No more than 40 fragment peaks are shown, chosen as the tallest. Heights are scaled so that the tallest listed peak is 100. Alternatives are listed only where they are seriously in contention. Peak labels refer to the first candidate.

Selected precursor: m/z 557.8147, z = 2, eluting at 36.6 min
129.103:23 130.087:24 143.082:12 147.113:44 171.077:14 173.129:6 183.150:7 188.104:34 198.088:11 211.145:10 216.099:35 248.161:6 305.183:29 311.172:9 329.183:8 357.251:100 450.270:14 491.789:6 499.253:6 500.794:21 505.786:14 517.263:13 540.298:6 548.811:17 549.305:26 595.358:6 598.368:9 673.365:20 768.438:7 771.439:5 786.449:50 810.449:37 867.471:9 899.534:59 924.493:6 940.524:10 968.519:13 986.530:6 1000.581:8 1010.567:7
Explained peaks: y1 = 147.113, y2 = 248.161, y3 = 305.183, y5 = 517.263, y6 = 673.365, y7 = 786.449, y8 = 899.534, y8^2+ = 450.270, y9 = 1000.581, y9^2+ = 500.794, b2 = 216.099, b3 = 329.183, b5 = 598.368, b7 = 810.449, b8 = 867.471, b9 = 968.519, y1-18 = 129.103, y1-17 = 130.087, y5-18 = 499.253, y7-18 = 768.438, y9-18^2+ = 491.789, b2-18 = 198.088, b3-18 = 311.172, a2 = 188.104, a9 = 940.524, parent-18^2+ = 548.811, parent-17^2+ = 549.305
Suggested sequence: NTLIRPDGTK (99%)
Calculated mass: 1113.6142 Da
Precursor mass error: +0.6 ppm
Matched intensity: 73%
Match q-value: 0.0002
Residues the ladder does not order: P6-D7

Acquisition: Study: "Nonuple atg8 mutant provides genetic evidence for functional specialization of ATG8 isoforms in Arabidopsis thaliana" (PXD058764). The sample material stems from Arabidopsis thaliana. Recorded for this sample: strain: Col-0; material: seedlings, 7-day-old; extract: streptavidin pull-down of biotinylated proteins, on-bead trypsin digest. The digest was prepared with trypsin. MS instrument: Orbitrap Exploris 480 | fragmentation: HCD.